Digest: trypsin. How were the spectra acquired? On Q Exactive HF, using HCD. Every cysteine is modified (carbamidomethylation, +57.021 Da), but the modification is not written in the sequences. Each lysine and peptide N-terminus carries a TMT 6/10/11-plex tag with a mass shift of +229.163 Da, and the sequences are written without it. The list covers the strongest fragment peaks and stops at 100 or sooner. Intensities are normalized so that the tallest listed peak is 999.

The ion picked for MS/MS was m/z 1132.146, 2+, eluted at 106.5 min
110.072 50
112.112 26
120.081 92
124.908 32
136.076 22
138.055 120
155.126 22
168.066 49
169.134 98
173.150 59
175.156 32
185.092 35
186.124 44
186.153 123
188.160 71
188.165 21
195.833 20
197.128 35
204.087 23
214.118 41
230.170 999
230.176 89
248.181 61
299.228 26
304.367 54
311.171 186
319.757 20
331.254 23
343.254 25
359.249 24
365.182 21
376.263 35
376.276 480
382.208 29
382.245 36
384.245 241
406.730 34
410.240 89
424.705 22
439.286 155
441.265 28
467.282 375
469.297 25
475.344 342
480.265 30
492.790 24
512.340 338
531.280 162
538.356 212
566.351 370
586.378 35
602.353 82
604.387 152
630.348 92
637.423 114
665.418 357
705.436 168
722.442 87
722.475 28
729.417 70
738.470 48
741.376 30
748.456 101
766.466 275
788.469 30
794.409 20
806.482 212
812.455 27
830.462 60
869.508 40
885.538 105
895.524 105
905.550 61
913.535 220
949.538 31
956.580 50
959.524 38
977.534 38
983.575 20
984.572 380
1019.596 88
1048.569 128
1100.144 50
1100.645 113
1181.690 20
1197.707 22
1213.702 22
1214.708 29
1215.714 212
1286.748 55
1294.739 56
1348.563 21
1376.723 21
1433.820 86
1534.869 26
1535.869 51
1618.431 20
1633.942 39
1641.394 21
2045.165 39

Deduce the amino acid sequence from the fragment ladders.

For the precursor at m/z 1132.146 in charge state 2+, the neutral mass is 2262.277 Da.

y ladder (C-terminus first), start = water + proton (19.018):
y1 376.276: +357.258 = K(+229.16)
y2 475.344: +99.068 = V
y3 604.387: +129.043 = E
y4 705.436: +101.049 = T
y5 806.482: +101.046 = T
y6 905.550: +99.068 = V
y7 1019.596: +114.046 = N
y9 1215.714: +196.118 = a gap, perhaps P + V
y10 1286.748: +71.034 = A
y11 1433.820: +147.072 = F
y12 1534.869: +101.049 = T
y13 1633.942: +99.073 = V
What remains between the final y ion and the whole peptide (MH+)? 629.34 = an open gap

b ladder, read from the N-terminal end, beginning with a proton (1.007):
b2 384.245: +383.238 = a gap, perhaps G + P, after taking off the terminal +229.16
b3 531.280: +147.035 = M(+15.99)
b4 630.348: +99.068 = V
b5 729.417: +99.069 = V
b6 830.462: +101.045 = T
b7 977.534: +147.072 = F
b8 1048.569: +71.035 = A

These singly charged ions give only part of the sequence: {383.238}M(ox)VVTFA{196.118}NVTTEVK.

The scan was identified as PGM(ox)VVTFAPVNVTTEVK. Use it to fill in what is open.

383.238 Da is (tmt)-PG, whose residues add up to 383.237.
196.118 Da is PV, whose residues add up to 196.121.
Total: 2262.270 Da calculated, 2262.277 Da from the precursor.

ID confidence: very likely
Fragment annotation:
  120.081 Imm-F
  230.170 whole tag
  299.228 a1
  311.171 int PVN
  359.249 y1-NH3
  376.276 y1
  382.208 int APVN
  384.245 b2
  410.240 int PVNV
  467.282 b3-CH4SO
  475.344 y2
  531.280 b3
  566.351 b4-CH4SO
  586.378 y3-H2O
  602.353 a4
  604.387 y3
  630.348 b4
  665.418 b5-CH4SO
  705.436 y4
  729.417 b5
  766.466 b6-CH4SO
  788.469 y5-H2O
  806.482 y5
  812.455 b6-H2O
  830.462 b6
  905.550 y6
  913.535 b7-CH4SO
  949.538 a7
  959.524 b7-H2O
  977.534 b7
  984.572 b8-CH4SO
  1019.596 y7
  1048.569 b8
  1100.144 prec-CH4SO^2
  1100.645 y8-H2O
  1197.707 y9-H2O
  1215.714 y9
  1286.748 y10
  1294.739 b11-CH4SO
  1433.820 y11
  1534.869 y12
  1633.942 y13